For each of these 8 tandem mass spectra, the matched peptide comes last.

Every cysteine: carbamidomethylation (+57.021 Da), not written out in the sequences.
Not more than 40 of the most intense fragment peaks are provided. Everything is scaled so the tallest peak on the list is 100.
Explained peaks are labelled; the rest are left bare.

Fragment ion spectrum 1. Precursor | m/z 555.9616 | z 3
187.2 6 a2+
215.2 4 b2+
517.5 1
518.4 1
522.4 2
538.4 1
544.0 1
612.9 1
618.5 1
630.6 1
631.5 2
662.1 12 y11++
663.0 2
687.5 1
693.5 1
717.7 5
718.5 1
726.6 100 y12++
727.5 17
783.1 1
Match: TLESDLDALIEYKR (prob. 0.90)

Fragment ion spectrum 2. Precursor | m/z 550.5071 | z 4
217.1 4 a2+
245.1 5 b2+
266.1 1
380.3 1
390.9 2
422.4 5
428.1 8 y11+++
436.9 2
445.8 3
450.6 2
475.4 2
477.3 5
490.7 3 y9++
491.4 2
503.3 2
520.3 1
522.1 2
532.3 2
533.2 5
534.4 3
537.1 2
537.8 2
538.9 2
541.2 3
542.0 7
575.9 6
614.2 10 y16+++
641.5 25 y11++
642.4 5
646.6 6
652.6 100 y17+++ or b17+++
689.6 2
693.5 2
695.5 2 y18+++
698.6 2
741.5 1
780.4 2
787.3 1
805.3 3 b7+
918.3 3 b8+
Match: DEDDDKSIWDSISSSFKPK (prob. 0.99)

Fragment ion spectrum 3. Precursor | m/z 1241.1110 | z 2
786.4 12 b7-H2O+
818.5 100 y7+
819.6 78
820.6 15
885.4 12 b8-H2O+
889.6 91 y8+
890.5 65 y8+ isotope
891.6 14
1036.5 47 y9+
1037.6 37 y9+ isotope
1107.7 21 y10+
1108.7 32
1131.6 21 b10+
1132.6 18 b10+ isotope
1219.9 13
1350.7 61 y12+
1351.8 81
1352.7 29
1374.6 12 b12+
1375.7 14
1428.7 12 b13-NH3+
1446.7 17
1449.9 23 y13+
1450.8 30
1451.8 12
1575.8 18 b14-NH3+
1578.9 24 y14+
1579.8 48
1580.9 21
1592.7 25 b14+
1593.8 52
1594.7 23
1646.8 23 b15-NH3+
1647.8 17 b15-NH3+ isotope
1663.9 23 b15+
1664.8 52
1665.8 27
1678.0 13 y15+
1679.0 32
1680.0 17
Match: SIEDMDIVEVNEAFAPQYLAVK (prob. 0.90)

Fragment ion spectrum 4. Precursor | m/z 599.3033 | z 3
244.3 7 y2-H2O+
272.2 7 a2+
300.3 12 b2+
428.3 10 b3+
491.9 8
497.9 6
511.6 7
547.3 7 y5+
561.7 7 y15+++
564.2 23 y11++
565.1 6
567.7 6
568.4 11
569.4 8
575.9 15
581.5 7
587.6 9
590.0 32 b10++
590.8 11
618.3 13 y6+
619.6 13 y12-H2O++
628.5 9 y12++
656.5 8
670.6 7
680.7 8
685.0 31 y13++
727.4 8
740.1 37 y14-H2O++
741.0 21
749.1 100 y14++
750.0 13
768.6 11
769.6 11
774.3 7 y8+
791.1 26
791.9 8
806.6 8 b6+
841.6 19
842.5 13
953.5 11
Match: LWQIQHESGVADGLDK (prob. 0.99)

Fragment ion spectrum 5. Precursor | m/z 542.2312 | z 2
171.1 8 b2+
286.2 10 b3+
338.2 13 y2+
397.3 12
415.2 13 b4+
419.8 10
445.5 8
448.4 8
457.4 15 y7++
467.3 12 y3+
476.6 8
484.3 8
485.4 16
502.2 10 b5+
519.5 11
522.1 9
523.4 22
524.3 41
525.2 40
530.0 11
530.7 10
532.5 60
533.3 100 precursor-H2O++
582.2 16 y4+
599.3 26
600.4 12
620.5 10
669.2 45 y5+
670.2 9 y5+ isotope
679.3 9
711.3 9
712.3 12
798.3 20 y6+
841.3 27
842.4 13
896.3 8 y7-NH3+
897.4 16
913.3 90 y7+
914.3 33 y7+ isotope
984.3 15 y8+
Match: VADESDEYR (prob. 0.99)

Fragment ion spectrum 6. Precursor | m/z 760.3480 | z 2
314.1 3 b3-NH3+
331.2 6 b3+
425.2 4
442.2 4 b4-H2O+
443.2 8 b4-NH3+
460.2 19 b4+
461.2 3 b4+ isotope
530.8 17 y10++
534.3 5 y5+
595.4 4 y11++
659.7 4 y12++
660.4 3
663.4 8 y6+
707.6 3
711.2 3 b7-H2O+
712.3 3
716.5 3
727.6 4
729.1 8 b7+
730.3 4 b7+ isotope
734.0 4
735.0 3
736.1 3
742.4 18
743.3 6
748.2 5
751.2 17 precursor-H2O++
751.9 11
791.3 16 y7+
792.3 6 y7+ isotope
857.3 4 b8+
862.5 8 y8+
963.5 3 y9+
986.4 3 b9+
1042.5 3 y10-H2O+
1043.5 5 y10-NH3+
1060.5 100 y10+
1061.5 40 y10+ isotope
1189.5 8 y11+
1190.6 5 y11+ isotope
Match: SNEEPTAQENSSVK (prob. 0.99)

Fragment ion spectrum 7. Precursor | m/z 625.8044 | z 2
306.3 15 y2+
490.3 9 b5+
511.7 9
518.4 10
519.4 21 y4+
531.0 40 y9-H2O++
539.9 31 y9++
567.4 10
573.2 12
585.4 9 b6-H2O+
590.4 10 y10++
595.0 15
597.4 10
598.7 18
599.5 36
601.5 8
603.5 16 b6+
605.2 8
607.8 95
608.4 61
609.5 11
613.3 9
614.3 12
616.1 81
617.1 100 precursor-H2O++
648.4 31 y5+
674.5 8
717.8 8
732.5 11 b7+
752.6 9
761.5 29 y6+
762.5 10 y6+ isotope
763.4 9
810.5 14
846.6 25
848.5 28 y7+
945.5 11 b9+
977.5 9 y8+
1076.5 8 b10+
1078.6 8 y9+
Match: ATTESLENVMR (prob. 0.99)

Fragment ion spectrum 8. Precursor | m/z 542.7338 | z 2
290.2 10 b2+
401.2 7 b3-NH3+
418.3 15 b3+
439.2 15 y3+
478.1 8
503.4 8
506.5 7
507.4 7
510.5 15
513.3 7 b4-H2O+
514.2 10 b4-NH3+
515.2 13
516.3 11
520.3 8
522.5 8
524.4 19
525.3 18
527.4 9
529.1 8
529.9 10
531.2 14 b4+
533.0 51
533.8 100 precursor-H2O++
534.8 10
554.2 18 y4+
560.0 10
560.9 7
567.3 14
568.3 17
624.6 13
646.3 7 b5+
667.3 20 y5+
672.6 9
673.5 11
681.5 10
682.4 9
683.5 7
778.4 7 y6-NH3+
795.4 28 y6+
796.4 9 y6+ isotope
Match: CEQIDYEK (prob. 0.99)

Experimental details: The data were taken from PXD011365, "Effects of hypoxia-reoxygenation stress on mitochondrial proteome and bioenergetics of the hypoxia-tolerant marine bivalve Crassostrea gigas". Sample organism: Magallana gigas. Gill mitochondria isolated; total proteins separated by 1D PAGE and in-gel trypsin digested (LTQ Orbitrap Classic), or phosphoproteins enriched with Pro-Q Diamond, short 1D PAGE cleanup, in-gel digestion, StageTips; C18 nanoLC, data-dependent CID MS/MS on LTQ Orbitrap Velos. The digest was prepared with trypsin. Fragment m/z values are accurate only to about 0.5.